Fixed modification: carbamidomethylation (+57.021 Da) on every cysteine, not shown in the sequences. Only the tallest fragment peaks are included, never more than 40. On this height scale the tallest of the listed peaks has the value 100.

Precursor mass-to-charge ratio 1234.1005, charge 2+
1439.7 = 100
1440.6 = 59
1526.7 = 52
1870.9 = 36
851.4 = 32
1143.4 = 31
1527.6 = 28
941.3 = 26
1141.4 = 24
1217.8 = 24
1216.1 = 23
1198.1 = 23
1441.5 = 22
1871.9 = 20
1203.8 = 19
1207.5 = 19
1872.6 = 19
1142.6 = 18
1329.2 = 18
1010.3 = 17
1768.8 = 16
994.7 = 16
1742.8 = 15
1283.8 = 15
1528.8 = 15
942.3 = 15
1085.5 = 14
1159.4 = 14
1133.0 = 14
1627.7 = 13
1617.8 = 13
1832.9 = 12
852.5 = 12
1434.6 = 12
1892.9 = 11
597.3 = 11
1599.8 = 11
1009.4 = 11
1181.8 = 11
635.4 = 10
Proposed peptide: GEILAIENTSPAEGAYSEGFVNAK
Reliability: 0.90
Mods: none
Chemical formula: C108H167N27O39
Theoretical neutral mass: 2466.1914 Da
Precursor error: -2.0 ppm
Bonds covered: 8 of 23
Source protein: Rieske domain-containing protein (KP509_16G079700, A0A8T2T092)
Residues: 119-142
Protein's organism: Ceratopteris richardii
Observed mass: 2466.186 Da
Order not fixed by the main ion series: G1-I6, E7-N8, P11-E13, A15-Y16, S17-E18, G19-K24
Matched peaks: 597.3 b6 | 635.4 y6 | 851.4 y8 | 852.5 y8+i | 941.3 b9 | 942.3 b9+i | 1085.5 y10 | 1142.6 y11 | 1439.7 y14 | 1440.6 y14+i | 1526.7 y15 | 1527.6 y15+i | 1599.8 b16-NH3 | 1627.7 y16 | 1832.9 b18 | 1870.9 y18

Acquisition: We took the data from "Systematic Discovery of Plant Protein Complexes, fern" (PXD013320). The sample comes from Ceratopteris richardii. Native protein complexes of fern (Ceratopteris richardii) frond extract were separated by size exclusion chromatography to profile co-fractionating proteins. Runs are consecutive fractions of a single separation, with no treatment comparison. Experimental condition: run type: fraction series; material: frond extract; extract: native extract, size exclusion chromatography. The digest was prepared with trypsin. MS/MS acquired on Orbitrap Fusion. Low-resolution MS/MS; allow 0.5 m/z on fragment masses.